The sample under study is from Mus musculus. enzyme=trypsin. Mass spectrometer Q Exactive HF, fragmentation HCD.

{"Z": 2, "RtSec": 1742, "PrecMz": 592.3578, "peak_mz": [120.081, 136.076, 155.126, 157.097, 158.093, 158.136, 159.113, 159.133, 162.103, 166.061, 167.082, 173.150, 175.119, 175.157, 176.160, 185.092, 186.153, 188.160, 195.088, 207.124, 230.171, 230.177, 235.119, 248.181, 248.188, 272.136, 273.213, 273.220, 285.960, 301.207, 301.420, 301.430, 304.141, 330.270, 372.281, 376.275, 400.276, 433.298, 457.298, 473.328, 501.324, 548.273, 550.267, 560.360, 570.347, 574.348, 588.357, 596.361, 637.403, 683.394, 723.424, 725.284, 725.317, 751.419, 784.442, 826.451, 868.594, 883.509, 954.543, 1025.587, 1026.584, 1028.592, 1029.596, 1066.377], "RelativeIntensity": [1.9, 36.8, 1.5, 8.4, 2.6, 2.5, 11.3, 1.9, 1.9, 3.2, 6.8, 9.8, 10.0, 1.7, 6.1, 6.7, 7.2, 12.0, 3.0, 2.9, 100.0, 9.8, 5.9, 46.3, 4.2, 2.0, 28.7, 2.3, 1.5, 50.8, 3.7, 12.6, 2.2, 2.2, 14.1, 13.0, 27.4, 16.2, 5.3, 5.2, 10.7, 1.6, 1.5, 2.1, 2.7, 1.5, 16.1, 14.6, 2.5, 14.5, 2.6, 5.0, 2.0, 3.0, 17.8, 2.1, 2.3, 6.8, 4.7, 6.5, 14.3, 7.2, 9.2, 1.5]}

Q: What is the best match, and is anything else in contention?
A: (tmt)-AVTSYGK(tmt) (99%)

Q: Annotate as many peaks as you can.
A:
Y immonium: 136.08
tag ion: 230.17
a1: 273.21
b1: 301.21
a2: 372.28
y1: 376.28
b2: 400.28
y2: 433.30
a3: 473.33
b3: 501.32
a4: 560.36
b4-H2O: 570.35
b4: 588.36
y3: 596.36
y4: 683.39
a5: 723.42
b5: 751.42
y5: 784.44
y6: 883.51